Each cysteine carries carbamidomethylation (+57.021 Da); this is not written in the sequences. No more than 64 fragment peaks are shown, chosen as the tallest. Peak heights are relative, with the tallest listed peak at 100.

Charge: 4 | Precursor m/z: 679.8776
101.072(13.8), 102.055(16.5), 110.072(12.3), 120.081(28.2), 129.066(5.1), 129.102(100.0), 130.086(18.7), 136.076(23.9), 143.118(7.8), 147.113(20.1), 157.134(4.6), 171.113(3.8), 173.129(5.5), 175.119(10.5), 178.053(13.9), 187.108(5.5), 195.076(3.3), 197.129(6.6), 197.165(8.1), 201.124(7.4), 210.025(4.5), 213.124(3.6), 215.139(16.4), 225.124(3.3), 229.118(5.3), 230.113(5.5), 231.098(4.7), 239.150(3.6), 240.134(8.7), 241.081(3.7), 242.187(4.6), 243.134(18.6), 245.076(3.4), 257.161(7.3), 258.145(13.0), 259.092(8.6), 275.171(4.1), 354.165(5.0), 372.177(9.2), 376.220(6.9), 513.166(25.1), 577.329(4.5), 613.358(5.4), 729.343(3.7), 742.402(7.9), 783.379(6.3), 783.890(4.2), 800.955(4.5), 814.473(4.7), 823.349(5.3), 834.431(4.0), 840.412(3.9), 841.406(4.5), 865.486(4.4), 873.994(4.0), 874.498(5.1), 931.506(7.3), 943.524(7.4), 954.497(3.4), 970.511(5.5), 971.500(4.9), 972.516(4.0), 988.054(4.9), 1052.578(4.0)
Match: KLEELELDEQQKKRLEAFLTQK (prob. 90%)
Mods: none | Elemental formula: C120H202N32O39 | Theoretical neutral mass: 2715.4807 Da | Precursor mass error: +0.2 ppm | Share of listed intensity explained: 50% | Cleavages seen: 8 of 21 | Protein: Dual specificity mitogen-activated protein kinase kinase 2 (MAP2K2, P36507) | Position in protein: 40-61 | Measured neutral mass: 2715.481 Da | Order not shown by the fragments: K1-L2, E3-L5, E9-L19
Interpreted peaks:
101.072(13.8) <imm. Q>, 102.055(16.5) <imm. E>, 110.072(12.3) <unassigned>, 120.081(28.2) <imm. F>, 129.066(5.1) <unassigned>, 129.102(100.0) <y1-H2O>, 130.086(18.7) <y1-NH3>, 136.076(23.9) <unassigned>, 143.118(7.8) <unassigned>, 147.113(20.1) <y1>, 157.134(4.6) <unassigned>, 171.113(3.8) <unassigned>, 173.129(5.5) <unassigned>, 175.119(10.5) <unassigned>, 178.053(13.9) <unassigned>, 187.108(5.5) <unassigned>, 195.076(3.3) <unassigned>, 197.129(6.6) <unassigned>, 197.165(8.1) <unassigned>, 201.124(7.4) <unassigned>, 210.025(4.5) <unassigned>, 213.124(3.6) <unassigned>, 215.139(16.4) <unassigned>, 225.124(3.3) <unassigned>, 229.118(5.3) <unassigned>, 230.113(5.5) <unassigned>, 231.098(4.7) <unassigned>, 239.150(3.6) <unassigned>, 240.134(8.7) <unassigned>, 241.081(3.7) <unassigned>, 242.187(4.6) <b2>, 243.134(18.6) <unassigned>, 245.076(3.4) <unassigned>, 257.161(7.3) <y2-H2O>, 258.145(13.0) <y2-NH3>, 259.092(8.6) <unassigned>, 275.171(4.1) <y2>, 354.165(5.0) <LEE-H2O internal>, 372.177(9.2) <LEE internal>, 376.220(6.9) <y3>, 513.166(25.1) <unassigned>, 577.329(4.5) <unassigned>, 613.358(5.4) <b5>, 729.343(3.7) <unassigned>, 742.402(7.9) <b6>, 783.379(6.3) <unassigned>, 783.890(4.2) <unassigned>, 800.955(4.5) <y13-NH3(2+)>, 814.473(4.7) <unassigned>, 823.349(5.3) <unassigned>, 834.431(4.0) <unassigned>, 840.412(3.9) <unassigned>, 841.406(4.5) <unassigned>, 865.486(4.4) <y14-NH3(2+)>, 873.994(4.0) <y14(2+)>, 874.498(5.1) <y14(2+) iso1>, 931.506(7.3) <y15(2+)>, 943.524(7.4) <unassigned>, 954.497(3.4) <unassigned>, 970.511(5.5) <b8>, 971.500(4.9) <unassigned>, 972.516(4.0) <unassigned>, 988.054(4.9) <y16(2+)>, 1052.578(4.0) <y17(2+)>

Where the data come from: Sample organism: Homo sapiens. The sample: material: peripheral blood mononuclear cells; treatment: inflammatory stimulation; extract: cytoplasmic protein fraction; method: Q Exactive, shotgun LC-MS/MS. Protease: trypsin. Frag. method: HCD.